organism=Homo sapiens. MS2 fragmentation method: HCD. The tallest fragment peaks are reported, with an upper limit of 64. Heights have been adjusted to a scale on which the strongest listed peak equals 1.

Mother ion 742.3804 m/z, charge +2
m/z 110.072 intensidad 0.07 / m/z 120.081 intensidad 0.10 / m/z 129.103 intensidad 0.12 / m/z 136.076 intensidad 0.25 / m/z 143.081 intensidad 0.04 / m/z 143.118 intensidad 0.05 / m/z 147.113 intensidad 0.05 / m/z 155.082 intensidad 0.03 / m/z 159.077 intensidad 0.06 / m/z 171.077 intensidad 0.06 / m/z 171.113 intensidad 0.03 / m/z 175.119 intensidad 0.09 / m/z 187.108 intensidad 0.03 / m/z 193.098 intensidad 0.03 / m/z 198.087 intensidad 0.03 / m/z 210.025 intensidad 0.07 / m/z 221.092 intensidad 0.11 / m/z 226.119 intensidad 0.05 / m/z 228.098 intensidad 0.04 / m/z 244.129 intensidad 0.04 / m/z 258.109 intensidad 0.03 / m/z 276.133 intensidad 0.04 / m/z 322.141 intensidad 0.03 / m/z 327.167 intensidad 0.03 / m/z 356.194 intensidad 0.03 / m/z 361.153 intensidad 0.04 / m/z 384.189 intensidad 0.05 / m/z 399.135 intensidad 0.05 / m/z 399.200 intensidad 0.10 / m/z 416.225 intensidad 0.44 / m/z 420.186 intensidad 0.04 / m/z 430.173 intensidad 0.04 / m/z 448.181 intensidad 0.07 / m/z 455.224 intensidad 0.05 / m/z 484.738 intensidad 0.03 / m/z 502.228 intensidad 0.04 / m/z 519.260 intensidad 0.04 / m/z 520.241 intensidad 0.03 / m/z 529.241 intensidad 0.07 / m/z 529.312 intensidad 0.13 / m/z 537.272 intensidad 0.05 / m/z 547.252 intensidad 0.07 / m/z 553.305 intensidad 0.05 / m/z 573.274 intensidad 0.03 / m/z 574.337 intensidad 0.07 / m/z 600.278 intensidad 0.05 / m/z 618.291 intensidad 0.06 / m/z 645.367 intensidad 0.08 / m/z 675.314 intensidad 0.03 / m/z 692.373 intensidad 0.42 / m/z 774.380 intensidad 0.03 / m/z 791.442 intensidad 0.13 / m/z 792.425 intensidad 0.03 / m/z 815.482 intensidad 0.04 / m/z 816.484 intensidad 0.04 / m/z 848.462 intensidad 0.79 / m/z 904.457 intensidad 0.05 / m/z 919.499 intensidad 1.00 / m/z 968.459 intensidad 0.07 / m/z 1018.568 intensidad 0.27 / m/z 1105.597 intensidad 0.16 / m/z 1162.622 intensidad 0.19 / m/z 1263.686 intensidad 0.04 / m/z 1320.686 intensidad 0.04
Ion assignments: [(175.12, "y1 +R"), (416.23, "y4 +PGS"), (529.31, "y5 +L"), (692.37, "y6 +Y"), (791.44, "y7 +V"), (848.46, "y8 +G"), (919.50, "y9 +A"), (1018.57, "y10 +V"), (1105.60, "y11 +S"), (553.31, "y11 2+"), (1162.62, "y12 +G"), (1320.69, "y14 +GT"), (221.09, "b2 +YG"), (322.14, "b3 +T"), (399.20, "y4-NH3"), (361.15, "b4-H2O"), (448.18, "b5-H2O"), (547.25, "b6-H2O"), (618.29, "b7-H2O"), (675.31, "b8-H2O"), (774.38, "b9-H2O"), (193.10, "a2"), (143.12, "int VA-CO"), (155.08, "int PG"), (159.08, "int GT"), (171.11, "int VA"), (187.11, "int SV"), (226.12, "int GSV-H2O"), (244.13, "int GSV"), (136.08, "immonium Y")]
Putative peptide: YGTGSVAGVYLPGSR, almost certain
Theoretical neutral mass: 1482.7467 Da; Source protein: Plectin (PLEC, Q15149); Precursor neutral mass: 1482.746 Da